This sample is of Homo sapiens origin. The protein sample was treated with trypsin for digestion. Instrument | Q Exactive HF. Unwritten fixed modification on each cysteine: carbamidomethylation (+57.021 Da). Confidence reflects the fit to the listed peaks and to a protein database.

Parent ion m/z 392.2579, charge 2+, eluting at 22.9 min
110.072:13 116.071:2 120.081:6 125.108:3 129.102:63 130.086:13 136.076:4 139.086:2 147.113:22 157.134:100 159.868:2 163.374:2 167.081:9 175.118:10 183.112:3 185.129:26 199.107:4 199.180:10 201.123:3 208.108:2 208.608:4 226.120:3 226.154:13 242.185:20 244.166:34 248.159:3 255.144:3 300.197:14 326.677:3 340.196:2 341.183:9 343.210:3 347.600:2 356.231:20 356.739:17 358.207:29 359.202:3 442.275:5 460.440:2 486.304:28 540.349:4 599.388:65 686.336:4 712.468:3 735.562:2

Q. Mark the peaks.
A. a2 (157.134), y5 (599.388), y1-18 (129.102), y2 (244.166), y3 (358.207), y4 (486.304), b2 (185.129), y1 (147.113), int LK (242.185), int LKN (356.231), y6^2 (356.739), y5^2 (300.197), y2-18 (226.154), y1-17 (130.086), y3-17 (341.183), b5 (540.349), y6 (712.468), y3-18 (340.196)

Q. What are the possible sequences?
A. ALLKNPK (confidence 99%)

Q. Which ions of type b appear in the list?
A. b2 and b5.

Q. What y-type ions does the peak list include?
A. y1, y2, y3, y4, y5 and y6.

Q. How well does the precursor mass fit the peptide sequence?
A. Referenced to the computed m/z of 392.2580, the error is -0.2 ppm.

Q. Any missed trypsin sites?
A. 1 left uncut: after K4.